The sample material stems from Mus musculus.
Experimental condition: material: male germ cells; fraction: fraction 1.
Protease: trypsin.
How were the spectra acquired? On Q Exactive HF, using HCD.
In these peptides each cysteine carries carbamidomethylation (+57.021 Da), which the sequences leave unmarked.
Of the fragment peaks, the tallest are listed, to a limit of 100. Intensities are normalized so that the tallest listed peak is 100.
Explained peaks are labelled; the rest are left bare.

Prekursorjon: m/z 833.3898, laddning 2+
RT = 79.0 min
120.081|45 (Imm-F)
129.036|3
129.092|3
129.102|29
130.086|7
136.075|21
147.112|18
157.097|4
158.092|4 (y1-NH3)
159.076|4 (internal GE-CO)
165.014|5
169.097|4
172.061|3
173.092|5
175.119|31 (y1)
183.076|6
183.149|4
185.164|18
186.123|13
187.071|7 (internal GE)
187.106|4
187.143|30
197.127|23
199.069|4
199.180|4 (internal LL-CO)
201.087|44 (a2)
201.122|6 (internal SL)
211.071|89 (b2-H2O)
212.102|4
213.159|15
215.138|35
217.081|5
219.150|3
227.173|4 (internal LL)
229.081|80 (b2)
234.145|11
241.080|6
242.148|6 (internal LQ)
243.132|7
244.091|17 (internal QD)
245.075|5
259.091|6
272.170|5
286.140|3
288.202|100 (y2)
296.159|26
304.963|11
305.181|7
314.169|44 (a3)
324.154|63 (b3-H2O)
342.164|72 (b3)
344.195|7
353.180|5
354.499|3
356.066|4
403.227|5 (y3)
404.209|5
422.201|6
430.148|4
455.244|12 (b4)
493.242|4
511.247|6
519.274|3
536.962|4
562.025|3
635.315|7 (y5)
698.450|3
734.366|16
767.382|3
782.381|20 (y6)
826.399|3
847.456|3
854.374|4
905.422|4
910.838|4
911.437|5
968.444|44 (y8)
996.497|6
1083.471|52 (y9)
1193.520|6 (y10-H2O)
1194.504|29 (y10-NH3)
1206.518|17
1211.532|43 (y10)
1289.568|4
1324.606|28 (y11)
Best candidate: (+26.02)-DSLLQDGEFTMDLR (good)
Matched intensity: 64% | From protein: Profilin-1 (Pfn1, P62962) | Location: 76-89 | Taxon: Mus musculus | Precursor neutral mass: 1664.765 Da